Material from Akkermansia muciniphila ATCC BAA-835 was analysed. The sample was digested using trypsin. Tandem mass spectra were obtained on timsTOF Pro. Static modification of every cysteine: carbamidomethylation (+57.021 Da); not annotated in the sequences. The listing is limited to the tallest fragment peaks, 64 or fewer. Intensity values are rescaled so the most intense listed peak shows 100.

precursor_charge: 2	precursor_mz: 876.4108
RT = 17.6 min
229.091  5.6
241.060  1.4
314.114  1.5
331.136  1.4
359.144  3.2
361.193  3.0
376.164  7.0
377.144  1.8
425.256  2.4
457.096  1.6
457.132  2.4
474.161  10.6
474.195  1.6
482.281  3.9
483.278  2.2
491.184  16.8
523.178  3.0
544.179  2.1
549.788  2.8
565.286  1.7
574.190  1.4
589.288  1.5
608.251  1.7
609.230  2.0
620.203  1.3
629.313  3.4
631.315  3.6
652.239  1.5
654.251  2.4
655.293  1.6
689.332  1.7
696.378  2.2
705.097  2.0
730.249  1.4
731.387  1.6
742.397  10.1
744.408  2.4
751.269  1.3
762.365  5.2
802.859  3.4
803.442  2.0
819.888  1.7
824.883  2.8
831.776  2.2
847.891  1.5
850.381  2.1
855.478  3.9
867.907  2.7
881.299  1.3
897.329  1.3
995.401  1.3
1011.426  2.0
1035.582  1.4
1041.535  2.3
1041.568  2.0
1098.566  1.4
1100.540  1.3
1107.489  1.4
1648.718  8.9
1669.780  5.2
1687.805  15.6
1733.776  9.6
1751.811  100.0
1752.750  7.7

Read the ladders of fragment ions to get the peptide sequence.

At charge 2+, a precursor m/z of 876.4108 gives a neutral mass of 1750.807 Da.

y ladder, read from the C-terminal end, beginning with water plus a proton (19.018):
y 425.256: +406.238 = unidentified residues
y 482.281: +57.025 = G
y 629.313: +147.032 = M(+15.99)
y 742.397: +113.084 = L/I
y 855.478: +113.081 = L/I
y 1041.535: +186.057 = perhaps A + D, or E + G (order unknown)
y 1098.566: +57.031 = G
MH+ minus the last y ion: 653.25 = unidentified residues

b ions in order from the N-terminus, measured from a proton (1.007):
b2 229.091: +228.084 = perhaps M + P, or N + N (order unknown)
b3 376.164: +147.073 = F
b4 491.184: +115.020 = D
b5 654.251: +163.067 = Y
b 897.329: +243.078 = perhaps D + Q, or E + N (order unknown)

That gives [228.084]FDYG[186.057]LLM(ox)G[406.238]; these steps do not settle the rest. L stands for leucine or isoleucine, which have the same mass.

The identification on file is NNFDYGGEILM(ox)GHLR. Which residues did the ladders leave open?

Gap 228.084 -> NN (228.086)
Gap 186.057 -> GE (186.064)
Gap 406.238 -> HLR (406.244)
The whole peptide comes to 1750.810 Da, against 1750.807 measured.

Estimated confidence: 0.99
Fragment matches: 1751.811 = p, 491.184 = b4, 474.161 = b4-17, 742.397 = y6, 376.164 = b3, 229.091 = b2, 762.365 = y13^2+, 482.281 = y4, 855.478 = y7, 631.315 = y11^2+, 629.313 = y5, 549.788 = y10^2+, 867.907 = p-17^2+, 654.251 = b5, 425.256 = y3, 1041.535 = y9, 377.144 = int(NFD), 1098.566 = y10, 751.269 = b7-17, 897.329 = b8